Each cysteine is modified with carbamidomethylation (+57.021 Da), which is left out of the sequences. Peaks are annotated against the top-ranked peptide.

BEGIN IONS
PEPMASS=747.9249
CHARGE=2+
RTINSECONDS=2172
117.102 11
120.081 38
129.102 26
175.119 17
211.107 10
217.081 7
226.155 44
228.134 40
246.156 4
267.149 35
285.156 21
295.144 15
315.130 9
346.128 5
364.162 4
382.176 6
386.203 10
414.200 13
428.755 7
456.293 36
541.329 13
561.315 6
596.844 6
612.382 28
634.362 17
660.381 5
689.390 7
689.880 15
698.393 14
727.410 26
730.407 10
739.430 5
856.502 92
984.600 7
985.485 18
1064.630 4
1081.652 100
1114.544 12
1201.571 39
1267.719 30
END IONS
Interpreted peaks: 175.119 is y1; 211.107 is b2-NH3; 226.155 is internal PK; 228.134 is b2; 285.156 is b3; 315.130 is internal QGE; 386.203 is a4; 414.200 is b4; 428.755 is y7^2; 541.329 is y9^2; 561.315 is y4; 596.844 is y10-H2O^2; 634.362 is y11^2; 660.381 is y5; 689.390 is y12-H2O^2; 689.880 is y12-NH3^2; 698.393 is y12^2; 856.502 is y7; 984.600 is y8; 1064.630 is y9-NH3; 1081.652 is y9; 1267.719 is y11
Suggested sequence: VQGEPKPVVSWLR (confidence 99%)
Modifications: none; Calculated monoisotopic mass: 1493.8354 Da; Share of listed intensity explained: 60%; Bonds covered: 9 of 12; Residues whose order the peaks leave open: P7-V8, S10-L12

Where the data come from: Recorded for this sample: run type: standard. Acquired with HCD fragmentation. The peptides are synthetic standards.